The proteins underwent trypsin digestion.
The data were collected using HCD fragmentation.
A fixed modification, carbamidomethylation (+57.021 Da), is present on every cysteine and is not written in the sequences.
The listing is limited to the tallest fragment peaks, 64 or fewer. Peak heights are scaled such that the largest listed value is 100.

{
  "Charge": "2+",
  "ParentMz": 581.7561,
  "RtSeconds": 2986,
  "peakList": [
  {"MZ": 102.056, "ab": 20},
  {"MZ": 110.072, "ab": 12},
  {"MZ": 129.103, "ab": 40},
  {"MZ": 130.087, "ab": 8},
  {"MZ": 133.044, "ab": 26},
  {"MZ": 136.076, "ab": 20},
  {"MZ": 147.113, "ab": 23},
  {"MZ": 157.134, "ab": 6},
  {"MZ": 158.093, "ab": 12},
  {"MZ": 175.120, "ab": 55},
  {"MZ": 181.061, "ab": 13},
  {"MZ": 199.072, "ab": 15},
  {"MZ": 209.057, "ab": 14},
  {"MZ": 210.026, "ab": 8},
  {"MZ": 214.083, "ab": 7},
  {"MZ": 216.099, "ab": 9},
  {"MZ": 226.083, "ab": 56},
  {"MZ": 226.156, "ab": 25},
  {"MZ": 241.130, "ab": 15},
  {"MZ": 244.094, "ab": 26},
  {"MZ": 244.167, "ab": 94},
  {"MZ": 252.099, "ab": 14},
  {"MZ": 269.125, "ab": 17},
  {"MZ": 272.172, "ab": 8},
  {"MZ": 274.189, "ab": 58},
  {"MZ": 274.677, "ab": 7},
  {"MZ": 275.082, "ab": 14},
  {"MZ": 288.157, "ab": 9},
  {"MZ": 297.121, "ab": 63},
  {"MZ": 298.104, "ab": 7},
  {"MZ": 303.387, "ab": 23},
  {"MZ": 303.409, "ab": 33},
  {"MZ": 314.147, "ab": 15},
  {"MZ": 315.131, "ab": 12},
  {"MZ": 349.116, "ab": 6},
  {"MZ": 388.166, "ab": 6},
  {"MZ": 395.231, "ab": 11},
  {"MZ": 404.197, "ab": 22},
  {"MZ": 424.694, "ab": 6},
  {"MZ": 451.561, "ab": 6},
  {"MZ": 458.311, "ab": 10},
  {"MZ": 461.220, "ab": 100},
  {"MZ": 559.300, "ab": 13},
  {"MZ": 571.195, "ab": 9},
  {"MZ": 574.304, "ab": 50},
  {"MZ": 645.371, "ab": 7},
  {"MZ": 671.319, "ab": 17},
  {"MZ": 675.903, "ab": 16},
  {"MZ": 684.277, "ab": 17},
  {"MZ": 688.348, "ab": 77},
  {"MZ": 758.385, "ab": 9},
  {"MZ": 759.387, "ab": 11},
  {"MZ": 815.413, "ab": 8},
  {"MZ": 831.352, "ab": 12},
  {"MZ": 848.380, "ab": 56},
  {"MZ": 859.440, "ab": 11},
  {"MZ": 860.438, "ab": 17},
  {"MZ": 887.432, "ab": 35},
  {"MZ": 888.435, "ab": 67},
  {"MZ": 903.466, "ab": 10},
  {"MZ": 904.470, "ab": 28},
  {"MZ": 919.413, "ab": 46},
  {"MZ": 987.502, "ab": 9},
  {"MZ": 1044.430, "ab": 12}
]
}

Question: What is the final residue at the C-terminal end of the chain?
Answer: Residue: lysine (K).

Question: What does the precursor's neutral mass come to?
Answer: By the relation M = (m/z − 1.00728) × 2, M is 1161.498 Da.

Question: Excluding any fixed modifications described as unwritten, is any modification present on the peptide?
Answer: Modifications to report: none.

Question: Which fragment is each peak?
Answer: y1 147.113, y2 244.167, y3 404.197, y4 461.220, y5 574.304, y6 688.348, y7 848.380, y7^2 424.694, y8 919.413, b2 244.094, b3 315.131, y1-H2O 129.103, y1-NH3 130.087, y2-H2O 226.156, y6-NH3 671.319, y7-NH3 831.352, b2-H2O 226.083, b3-H2O 297.121, b3-NH3 298.104, b5-H2O 571.195, b6-H2O 684.277, a1 102.056, a2 216.099, int. CN 275.082, int. CNL 388.166, imm(C(cam)) 133.044

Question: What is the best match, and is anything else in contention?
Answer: ENACNLGCPK, secure, 99%

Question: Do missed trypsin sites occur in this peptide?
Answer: No site was missed.